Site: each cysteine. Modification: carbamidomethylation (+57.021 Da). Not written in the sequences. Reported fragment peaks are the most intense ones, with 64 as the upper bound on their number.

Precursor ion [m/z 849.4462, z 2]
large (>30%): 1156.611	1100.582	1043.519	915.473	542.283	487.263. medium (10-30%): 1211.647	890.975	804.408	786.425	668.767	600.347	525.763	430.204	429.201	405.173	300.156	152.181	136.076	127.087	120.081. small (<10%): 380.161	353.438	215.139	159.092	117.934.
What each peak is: y5 487.263, y6 600.347, y7 786.425, y8 915.473, y9 1043.519, y10 1156.611, b3 300.156, b4 429.201, b5 542.283, b10 1211.647, imm. W 159.092
Best hit: ADLEIIQEWIPAGSR - confident, 99%
Modified residues: none
Calculated mass: 1696.8784 Da
Explained intensity: 61%
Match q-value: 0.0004
From protein: Methionine biosynthesis protein MetW (metW, A0A071KVD9)
Position in protein: 3-17
Order taken from the database: A1-L3, P11-R15

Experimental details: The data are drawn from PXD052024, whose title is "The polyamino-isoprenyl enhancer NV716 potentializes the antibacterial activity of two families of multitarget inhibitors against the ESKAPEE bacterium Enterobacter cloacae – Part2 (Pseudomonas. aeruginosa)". The biological material was derived from Pseudomonas aeruginosa BWHPSA046. The proteins underwent trypsin digestion. Which instrument? Q Exactive Plus. The software merged each recognised isotope cluster into one peak at charge 1.